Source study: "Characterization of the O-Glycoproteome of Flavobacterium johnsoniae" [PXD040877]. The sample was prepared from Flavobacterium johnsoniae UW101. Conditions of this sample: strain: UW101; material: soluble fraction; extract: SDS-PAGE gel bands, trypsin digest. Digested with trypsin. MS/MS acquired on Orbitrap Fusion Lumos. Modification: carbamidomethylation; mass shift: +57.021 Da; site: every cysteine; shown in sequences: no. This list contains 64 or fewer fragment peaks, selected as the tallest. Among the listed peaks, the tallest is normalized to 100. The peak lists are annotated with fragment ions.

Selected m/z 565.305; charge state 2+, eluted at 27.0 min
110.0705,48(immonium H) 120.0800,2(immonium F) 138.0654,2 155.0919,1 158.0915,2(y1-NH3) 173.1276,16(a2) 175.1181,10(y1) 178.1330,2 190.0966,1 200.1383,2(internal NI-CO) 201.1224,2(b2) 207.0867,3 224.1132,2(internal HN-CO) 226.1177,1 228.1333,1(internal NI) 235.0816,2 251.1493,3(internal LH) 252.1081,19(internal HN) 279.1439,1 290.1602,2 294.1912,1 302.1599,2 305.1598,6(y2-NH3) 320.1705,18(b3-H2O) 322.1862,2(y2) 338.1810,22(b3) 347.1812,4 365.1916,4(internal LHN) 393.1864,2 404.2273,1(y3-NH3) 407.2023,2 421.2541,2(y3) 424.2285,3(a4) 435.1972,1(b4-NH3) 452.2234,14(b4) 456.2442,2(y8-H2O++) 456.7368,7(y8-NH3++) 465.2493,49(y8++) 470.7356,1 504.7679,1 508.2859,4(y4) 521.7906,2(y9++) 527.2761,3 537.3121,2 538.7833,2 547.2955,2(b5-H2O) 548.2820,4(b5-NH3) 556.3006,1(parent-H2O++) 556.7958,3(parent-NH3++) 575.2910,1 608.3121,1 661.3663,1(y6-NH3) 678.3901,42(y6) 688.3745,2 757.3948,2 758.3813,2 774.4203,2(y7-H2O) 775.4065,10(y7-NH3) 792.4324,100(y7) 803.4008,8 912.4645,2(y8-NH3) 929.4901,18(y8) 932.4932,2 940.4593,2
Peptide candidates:
  SLHNIGSVFR - confident
Chemical formula: C50H80N16O14; Matched intensity: 88%; Backbone bonds with an ion: 8 of 9; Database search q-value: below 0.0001; Species: Flavobacterium johnsoniae; Precursor neutral mass: 1128.595 Da; Order not fixed by the main ion series: I5-G6